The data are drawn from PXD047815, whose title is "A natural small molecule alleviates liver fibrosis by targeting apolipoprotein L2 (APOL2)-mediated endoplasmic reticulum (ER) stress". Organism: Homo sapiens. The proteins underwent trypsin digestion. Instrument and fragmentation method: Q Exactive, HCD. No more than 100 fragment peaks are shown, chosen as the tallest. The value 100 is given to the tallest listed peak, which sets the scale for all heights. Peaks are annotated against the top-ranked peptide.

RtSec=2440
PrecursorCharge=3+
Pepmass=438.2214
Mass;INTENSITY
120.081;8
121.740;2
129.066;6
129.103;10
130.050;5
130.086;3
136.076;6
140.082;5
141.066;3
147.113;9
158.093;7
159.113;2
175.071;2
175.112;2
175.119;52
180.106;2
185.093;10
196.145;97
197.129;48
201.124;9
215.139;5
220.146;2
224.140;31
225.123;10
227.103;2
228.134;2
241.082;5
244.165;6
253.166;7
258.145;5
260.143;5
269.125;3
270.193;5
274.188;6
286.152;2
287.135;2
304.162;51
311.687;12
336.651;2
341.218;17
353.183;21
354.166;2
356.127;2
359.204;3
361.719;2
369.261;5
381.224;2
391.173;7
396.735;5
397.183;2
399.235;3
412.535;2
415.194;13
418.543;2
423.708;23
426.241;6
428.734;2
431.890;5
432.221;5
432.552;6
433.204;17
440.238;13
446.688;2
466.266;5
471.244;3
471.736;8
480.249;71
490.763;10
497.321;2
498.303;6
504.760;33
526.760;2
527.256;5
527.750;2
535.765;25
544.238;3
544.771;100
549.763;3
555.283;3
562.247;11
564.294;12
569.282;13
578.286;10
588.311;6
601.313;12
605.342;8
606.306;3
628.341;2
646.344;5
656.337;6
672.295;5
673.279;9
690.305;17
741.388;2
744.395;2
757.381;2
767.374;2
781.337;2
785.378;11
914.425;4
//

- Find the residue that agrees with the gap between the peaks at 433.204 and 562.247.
  The peaks are 129.043 apart, matching glutamate (E) with residue mass 129.043.

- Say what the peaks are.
  544.771 -> y8^2; 480.249 -> y7^2; 175.119 -> y1; 304.162 -> y2; 197.129 -> a2; 535.765 -> y8-H2O^2; 423.708 -> y6^2; 690.305 -> y5; 433.204 -> y3; 415.194 -> y3-H2O; 601.313 -> y9^2; 562.247 -> y4; 225.123 -> b2; 673.279 -> y5-NH3; 471.736 -> y7-NH3^2; 605.342 -> b5-H2O; 158.093 -> y1-NH3; 432.552 -> precursor-H2O^3 isotope; 432.221 -> precursor-H2O^3; 672.295 -> y5-H2O; 270.193 -> int. LR; 544.238 -> y4-H2O; 399.235 -> int. ELR; 471.244 -> y7-H2O^2; 336.651 -> y5-H2O^2; 287.135 -> y2-NH3; 286.152 -> y2-H2O; 354.166 -> b3; 381.224 -> int. ELR-H2O

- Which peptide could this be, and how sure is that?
  [-17.0265]-QLELRQEEER (high, 99%)